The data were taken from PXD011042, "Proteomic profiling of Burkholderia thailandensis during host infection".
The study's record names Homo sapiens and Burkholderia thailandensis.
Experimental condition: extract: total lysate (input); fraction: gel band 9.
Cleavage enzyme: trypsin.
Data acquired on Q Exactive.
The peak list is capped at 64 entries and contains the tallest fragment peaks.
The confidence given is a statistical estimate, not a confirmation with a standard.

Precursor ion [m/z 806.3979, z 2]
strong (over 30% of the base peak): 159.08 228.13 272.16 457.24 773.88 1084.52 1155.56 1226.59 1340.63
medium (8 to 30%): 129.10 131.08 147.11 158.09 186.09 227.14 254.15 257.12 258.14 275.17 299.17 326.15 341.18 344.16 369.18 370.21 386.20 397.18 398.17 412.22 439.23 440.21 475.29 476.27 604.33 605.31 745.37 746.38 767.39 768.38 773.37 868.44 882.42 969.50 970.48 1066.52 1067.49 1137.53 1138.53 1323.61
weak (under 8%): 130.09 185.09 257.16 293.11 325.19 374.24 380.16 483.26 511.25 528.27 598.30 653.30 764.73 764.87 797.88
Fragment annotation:
ion	m/z
y1 +K	147.11
y2 +Q	275.17
y3 +V	374.24
y4 +T	475.29
y5 +E	604.33
y6 +Y	767.39
y7 +T	868.44
y8 +T	969.50
y9 +N[Deamidated]	1084.52
y10 +A	1155.56
y11 +A	1226.59
y12 +N	1340.63
b2 +SA	159.08
b3 +I	272.16
b4 +N	386.20
b5 +A	457.24
b6 +A	528.27
y1-18	129.10
y1-17	130.09
y2-18	257.16
y2-17	258.14
y9-18	1066.52
y9-17	1067.49
y10-18	1137.53
y10-17	1138.53
y12-17	1323.61
b3-18	254.15
b4-17	369.18
b5-18	439.23
b5-17	440.21
b6-17	511.25
a2	131.08
precursor-17^2	797.88
internal NA-28	158.09
internal NA	186.09
internal IN	228.13
internal NAA	257.12
internal YE	293.11
internal AIN	299.17
internal AINA	370.21
Sequences that fit: {"SAINAAN[Deamidated]TTYETVQK": "favoured, 80%"}